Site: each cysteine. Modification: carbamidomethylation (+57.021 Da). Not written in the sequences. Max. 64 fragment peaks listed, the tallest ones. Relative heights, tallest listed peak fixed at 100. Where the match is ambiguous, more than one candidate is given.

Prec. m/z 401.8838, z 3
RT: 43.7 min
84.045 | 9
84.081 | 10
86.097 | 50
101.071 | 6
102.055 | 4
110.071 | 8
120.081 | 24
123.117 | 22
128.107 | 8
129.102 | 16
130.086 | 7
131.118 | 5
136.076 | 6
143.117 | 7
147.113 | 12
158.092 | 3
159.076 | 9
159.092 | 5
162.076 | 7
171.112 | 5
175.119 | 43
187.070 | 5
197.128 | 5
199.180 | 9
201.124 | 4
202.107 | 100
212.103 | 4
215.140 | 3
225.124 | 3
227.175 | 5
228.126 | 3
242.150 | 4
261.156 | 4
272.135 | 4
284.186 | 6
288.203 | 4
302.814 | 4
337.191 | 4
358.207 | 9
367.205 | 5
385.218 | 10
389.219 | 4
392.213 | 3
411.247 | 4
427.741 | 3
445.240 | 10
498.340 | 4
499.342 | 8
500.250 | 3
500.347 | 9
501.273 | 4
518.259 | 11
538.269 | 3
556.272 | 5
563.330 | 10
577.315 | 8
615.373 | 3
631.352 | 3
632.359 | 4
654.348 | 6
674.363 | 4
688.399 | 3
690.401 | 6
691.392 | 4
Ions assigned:
86.10: immonium L/I
120.08: immonium F
129.10: y1-H2O
147.11: y1
518.26: b4
84.08: immonium K-NH3
445.24: y4
84.05: immonium E-H2O
358.21: y3
130.09: y1-NH3
143.12: a1
101.07: immonium Q
171.11: b1
556.27: y5-NH3
102.06: immonium E
389.22: b3
261.16: y2
631.35: b5
500.25: b4-H2O
Sequence: (ac)-KFAELQSPNK
Conf.: 0.75
Competing matches: K(ac)FAELQSPNK (confidence 0.05)
The fragments leave the site open.
Observed mass: 1202.630 Da

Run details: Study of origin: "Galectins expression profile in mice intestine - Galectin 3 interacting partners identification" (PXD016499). The sample material stems from Mus musculus. Conditions of this sample: strain: C57BL/6; material: jejunum enterocytes. The proteins had been digested by trypsin. Ions fragmented via HCD.